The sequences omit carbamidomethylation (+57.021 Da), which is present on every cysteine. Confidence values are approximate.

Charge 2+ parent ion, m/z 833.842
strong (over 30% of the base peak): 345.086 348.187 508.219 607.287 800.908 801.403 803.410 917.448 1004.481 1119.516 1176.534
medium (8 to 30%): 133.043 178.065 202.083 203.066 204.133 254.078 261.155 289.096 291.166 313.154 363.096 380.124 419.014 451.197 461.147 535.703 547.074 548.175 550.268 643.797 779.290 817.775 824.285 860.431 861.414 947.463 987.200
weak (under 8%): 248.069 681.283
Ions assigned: -
Best hit: not identified

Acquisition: Species sampled: Mus musculus. Conditions of this sample: material: retina; genotype: Pde6b rd10 homozygous; health: retinitis pigmentosa model; time: postnatal day 38; setting: dark rearing to postnatal day 28, then cyclic light rearing for 9 days; sex: female. Peptides were generated by digestion with trypsin. Instrument: Q Exactive, HCD.